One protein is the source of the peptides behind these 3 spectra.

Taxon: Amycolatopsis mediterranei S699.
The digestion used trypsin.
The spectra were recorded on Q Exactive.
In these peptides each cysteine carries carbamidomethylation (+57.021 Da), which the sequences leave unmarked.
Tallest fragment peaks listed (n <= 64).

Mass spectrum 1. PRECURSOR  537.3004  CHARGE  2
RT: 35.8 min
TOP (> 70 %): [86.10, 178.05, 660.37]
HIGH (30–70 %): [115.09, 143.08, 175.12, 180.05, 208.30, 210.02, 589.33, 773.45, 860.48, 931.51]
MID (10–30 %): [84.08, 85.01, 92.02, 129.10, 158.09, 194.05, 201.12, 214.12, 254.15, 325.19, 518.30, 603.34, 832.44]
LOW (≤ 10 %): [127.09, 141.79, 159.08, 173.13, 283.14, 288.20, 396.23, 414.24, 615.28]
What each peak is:
- y1, 175.12
- y4, 518.30
- y5, 589.33
- y6, 660.37
- y7, 773.45
- y8, 860.48
- y9, 931.51
- b2, 143.08
- b3, 214.12
- b5, 414.24
- b4-H2O, 283.14
- b5-H2O, 396.23
- a2, 115.09
- internal-AS, 159.08
- internal-SL-CO, 173.13
- internal-SL, 201.12
- immonium L/I, 86.10
Candidate peptides:
* AAASLAAEITR [confident, 99%]

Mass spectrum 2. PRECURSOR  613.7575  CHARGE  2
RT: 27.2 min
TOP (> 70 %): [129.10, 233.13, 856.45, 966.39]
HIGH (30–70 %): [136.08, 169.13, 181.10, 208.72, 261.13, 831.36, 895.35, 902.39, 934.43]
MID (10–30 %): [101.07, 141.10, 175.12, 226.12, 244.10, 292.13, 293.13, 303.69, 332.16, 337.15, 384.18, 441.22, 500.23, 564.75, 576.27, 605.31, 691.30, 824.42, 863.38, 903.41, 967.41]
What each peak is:
- y1, 175.12
- y5, 576.27
- y6, 691.30
- y8, 895.35
- y9, 966.39
- b2, 261.13
- b3, 332.16
- y6-H2O++, 337.15
- y8-CH4SO, 831.36
- y9-CH4SO, 902.39
- a2, 233.13
Candidate peptides:
* M[+15.9949]LAGM[+15.9949]DNETGR [probable, 90%]

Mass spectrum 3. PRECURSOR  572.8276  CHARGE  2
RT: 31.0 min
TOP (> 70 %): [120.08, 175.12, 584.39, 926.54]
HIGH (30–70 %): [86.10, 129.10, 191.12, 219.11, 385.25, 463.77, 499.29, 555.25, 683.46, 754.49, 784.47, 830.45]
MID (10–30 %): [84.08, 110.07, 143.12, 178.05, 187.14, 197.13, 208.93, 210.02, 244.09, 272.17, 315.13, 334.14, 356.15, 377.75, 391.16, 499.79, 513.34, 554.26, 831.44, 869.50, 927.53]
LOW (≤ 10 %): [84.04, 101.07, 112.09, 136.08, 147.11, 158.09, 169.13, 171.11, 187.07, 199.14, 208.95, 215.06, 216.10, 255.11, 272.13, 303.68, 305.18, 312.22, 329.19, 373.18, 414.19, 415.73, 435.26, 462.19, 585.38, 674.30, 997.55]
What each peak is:
- y1, 175.12
- y3, 385.25
- y4, 513.34
- y5, 584.39
- y6, 683.46
- y7, 754.49
- y7++, 377.75
- y8++, 435.26
- y9, 926.54
- y9++, 463.77
- y10++, 499.29
- b2, 219.11
- b4, 391.16
- b5, 462.19
- y1-NH3, 158.09
- a2, 191.12
- internal-AV-CO, 143.12
- internal-AV, 171.11
- internal-DA, 187.07
- internal-AGD, 244.09
- internal-AGDA, 315.13
- immonium K-NH3, 84.08
- immonium L/I, 86.10
- immonium R-NH3, 112.09
- immonium F, 120.08
Candidate peptides:
* FAGDAVAKPLR [confident, 99%]

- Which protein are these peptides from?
  DNA repair protein RecN (RAM_30900, A0A9R0UBF2).

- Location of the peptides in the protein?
  FAGDAVAKPLR (151-161), AAASLAAEITR (378-388), MLAGMDNETGR (555-565).

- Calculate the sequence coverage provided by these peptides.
  Residues covered: 33; residues in the protein: 593; coverage: 6%.